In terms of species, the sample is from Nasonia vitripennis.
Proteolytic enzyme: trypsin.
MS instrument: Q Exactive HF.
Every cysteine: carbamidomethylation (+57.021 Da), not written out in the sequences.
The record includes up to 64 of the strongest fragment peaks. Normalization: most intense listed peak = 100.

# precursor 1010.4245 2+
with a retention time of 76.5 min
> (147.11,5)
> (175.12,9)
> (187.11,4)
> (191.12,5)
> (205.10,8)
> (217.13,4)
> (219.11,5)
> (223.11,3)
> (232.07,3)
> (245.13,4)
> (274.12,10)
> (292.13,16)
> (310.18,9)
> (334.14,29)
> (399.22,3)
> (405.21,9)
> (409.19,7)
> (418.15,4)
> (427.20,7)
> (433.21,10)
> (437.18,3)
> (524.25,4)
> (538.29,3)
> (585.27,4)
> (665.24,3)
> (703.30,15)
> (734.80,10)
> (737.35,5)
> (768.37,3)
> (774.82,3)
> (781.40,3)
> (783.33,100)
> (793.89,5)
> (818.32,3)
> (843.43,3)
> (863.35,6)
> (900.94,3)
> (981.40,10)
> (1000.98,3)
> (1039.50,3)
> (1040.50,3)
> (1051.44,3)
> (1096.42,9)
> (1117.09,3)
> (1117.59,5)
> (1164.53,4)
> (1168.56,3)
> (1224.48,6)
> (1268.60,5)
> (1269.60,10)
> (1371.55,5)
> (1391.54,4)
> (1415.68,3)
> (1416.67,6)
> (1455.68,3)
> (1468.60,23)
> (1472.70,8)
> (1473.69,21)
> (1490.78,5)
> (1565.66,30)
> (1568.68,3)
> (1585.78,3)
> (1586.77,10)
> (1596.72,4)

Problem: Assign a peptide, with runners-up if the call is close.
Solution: FGSYPPFQDYDSYYDR
Match confidence: almost certain
Also possible: -

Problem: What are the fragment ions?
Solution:
mz,ion
175.12,y1 +R
703.30,y5
818.32,y6 +D
981.40,y7 +Y
1096.42,y8 +D
1224.48,y9 +Q
1371.55,y10 +F
1468.60,y11 +P
734.80,y11^2
1565.66,y12 +P
783.33,y12^2
205.10,b2 +FG
292.13,b3 +S
774.82,y12-NH3^2
274.12,b3-H2O
437.18,b4-H2O
217.13,PF-CO internal
245.13,PF internal
585.27,PPFQD internal
Likely interfering peptide: AFDVLGFTQEEKDDIYK (2+), giving y1 147.11, b2 219.11, y2 310.18, b3 334.14, b4 433.21, y4 538.29, y6 781.40, y10 1268.60, y13 1585.78